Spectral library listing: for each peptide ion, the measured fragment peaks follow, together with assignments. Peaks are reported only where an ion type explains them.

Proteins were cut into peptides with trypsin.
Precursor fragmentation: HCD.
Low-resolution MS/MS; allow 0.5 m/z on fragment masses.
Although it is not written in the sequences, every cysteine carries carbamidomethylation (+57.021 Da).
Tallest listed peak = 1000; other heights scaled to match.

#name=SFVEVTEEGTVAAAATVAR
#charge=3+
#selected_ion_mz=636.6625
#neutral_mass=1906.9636
157.0  87 "y1-H2O"
173.1  77 "y3++"
175.1  224 "y1"
207.0  551 "a2"
229.0  250 "y2-NH3"
235.0  491 "b2"
246.1  87 "y2"
328.1  77 "y3-NH3"
334.1  213 "b3"
429.2  73 "y4-NH3"
445.2  105 "b4-H2O"
446.2  368 "y4"
447.1  68 "y4 M+1"
463.2  185 "b4"
517.3  507 "y5"
518.2  84 "y5 M+1"
562.1  106 "b5"
570.3  99 "y6-H2O"
588.3  807 "y6"
589.2  164 "y6 M+1"
645.2  70 "b6-H2O"
659.3  1000 "y7"
730.4  800 "y8"
731.4  298 "y8 M+1"
829.4  201 "y9"
830.3  62 "y9 M+1"
987.5  138 "y11"
988.5  76 "y11 M+1"
1061.5  186 "b10-H2O"
1116.6  153 "y12"
Confidence: 99%